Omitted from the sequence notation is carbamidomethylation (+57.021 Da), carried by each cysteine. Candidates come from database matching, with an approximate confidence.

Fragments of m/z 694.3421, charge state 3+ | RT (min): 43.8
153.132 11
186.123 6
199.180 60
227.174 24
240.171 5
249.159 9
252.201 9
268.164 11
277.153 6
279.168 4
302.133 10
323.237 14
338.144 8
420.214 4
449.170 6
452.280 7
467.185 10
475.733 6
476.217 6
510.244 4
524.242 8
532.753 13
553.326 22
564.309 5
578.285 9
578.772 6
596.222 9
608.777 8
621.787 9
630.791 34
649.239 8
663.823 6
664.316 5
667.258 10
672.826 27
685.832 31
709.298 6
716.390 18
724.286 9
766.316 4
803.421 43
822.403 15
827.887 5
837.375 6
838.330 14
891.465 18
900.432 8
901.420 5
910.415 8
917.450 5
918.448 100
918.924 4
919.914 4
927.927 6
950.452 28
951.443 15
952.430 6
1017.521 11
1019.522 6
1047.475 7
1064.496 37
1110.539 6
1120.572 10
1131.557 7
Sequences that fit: {"LLEAHEEQNVDSYTEAVK(+6)": "near certain, 99%"}
Mods: a heavy SILAC label on K18 | Precursor error: -0.5 ppm | Explained intensity: 69% | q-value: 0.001 | Protein's organism: Mus musculus
Assigned peaks: 153.132 y1 | 252.201 y2 | 323.237 y3 | 452.280 y4 | 553.326 y5 | 716.390 y6 | 803.421 y7 | 918.448 y8 | 1017.521 y9 | 1131.557 y10 | 827.887 y14++ | 927.927 y16++ | 227.174 b2 | 564.309 b5 | 822.403 b7 | 950.452 b8 | 475.733 b8++ | 1064.496 b9 | 532.753 b9++ | 268.164 y5-H2O++ | 900.432 y8-H2O | 901.420 y8-NH3 | 685.832 y12-H2O++ | 918.924 y16-H2O++ | 1047.475 b9-NH3 | 524.242 b9-NH3++ | 630.791 b11-H2O++ | 199.180 a2 | 302.133 int(VDS) | 338.144 int(EAH) | 467.185 int(EAHE)

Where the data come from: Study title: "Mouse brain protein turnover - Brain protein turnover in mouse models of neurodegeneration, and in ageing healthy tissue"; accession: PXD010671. Sample: Mus musculus. Digestion of the proteins employed trypsin. Acquired on Q Exactive with HCD.